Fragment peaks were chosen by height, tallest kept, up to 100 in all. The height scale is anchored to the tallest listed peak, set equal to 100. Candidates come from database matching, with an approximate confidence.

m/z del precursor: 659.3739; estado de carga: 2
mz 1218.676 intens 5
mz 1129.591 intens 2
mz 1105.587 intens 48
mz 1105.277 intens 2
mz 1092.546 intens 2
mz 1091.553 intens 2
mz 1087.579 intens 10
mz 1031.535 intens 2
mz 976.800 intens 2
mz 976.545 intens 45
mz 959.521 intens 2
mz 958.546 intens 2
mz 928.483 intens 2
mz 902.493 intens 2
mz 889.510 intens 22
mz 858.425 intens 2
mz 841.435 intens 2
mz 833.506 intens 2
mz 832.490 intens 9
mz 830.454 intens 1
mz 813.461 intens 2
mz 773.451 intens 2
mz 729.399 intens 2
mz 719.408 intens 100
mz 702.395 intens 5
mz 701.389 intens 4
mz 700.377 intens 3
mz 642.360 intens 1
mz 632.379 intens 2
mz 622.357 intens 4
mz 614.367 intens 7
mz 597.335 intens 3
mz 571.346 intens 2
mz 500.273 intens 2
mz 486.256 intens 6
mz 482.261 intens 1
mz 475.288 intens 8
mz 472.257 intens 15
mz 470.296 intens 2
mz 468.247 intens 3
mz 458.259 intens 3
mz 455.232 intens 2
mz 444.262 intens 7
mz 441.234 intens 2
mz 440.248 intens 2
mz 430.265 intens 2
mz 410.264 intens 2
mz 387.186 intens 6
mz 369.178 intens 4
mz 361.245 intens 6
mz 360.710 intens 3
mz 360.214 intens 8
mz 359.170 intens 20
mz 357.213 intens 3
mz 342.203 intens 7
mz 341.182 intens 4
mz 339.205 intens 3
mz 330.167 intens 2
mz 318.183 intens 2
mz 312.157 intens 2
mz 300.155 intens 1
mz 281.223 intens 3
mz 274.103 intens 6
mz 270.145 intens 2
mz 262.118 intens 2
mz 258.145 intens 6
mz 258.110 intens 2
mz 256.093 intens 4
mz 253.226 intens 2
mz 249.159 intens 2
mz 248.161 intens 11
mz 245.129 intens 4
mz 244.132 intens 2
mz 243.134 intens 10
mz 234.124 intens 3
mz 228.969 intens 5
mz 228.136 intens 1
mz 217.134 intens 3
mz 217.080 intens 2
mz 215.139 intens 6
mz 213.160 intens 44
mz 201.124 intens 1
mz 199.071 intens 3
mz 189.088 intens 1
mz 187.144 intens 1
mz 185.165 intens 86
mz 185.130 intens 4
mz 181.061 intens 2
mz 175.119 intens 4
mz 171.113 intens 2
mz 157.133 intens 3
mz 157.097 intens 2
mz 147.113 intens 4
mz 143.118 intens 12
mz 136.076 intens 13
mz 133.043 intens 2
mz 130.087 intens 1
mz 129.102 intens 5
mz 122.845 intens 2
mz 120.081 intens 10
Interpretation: VLESGLPFNLK(+14.02)S
Certainty: highly likely
Molecular formula: C61H100N14O18
Theoretical neutral mass: 1316.7340 Da
Mass error: -0.6 ppm
Matched intensity: 77%
Stretches of unproven order: K11-S12
Fragment annotation: y2 at 248.16, y3 at 361.25, y4 at 475.29, y5 at 622.36, y6 at 719.41, y7 at 832.49, y8 at 889.51, y9 at 976.55, y10 at 1105.59, y11 at 1218.68, b2 at 213.16, b3 at 342.20, b5 at 486.26, y4-NH3 at 458.26, y9-NH3 at 959.52, y10-H2O at 1087.58, b5-H2O at 468.25, a2 at 185.17, int. GL-CO at 143.12, int. GL at 171.11, int. ES-CO at 189.09, int. ES-H2O at 199.07, int. LE-CO at 215.14, int. ES at 217.08, int. PF-CO at 217.13, int. NL at 228.14, int. FN-CO at 234.12, int. LE at 243.13, int. PF at 245.13, int. ESG-H2O at 256.09, int. SGL at 258.15, int. FN at 262.12, int. ESG at 274.10, int. LES-H2O at 312.16, int. LES at 330.17, int. PFN at 359.17, int. LESG at 387.19, int. LPFN at 472.26, int. PFNLK(+14.02) at 614.37, imm(F) at 120.08

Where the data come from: Sample conditions: organism: Metallosphaera javensis and Candidatus Micrarchaeota ARM-1; material: whole cells; treatment: co-culture with symbiont ARM-1. Protease: trypsin. Setup: Orbitrap Exploris 480, HCD.